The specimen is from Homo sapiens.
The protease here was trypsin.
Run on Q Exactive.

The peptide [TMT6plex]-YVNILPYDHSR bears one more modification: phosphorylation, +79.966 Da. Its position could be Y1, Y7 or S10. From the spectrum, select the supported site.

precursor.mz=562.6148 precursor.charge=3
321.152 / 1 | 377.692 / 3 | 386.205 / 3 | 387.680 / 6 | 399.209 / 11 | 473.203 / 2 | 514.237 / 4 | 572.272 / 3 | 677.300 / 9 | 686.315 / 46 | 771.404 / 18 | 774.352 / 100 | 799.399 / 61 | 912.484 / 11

For b(3) at 686.315, y(6) at 774.352 and b(4) at 799.399, Y1 gives a match and placement on Y7 gives none. The fragment evidence, b(3) at 686.315, y(6) at 774.352 and b(4) at 799.399, agrees with Y1 but not with S10. Y1 carries the modification: [TMT6plex]-Y[Phospho]VNILPYDHSR.

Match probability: 0.99
Ions assigned: 387.680 (y(6)^2+), 399.209 (y(3)), 473.203 (b(1)), 514.237 (y(4)), 572.272 (b(2)), 677.300 (y(5)), 686.315 (b(3)), 771.404 (a(4)), 774.352 (y(6)), 799.399 (b(4)), 912.484 (b(5))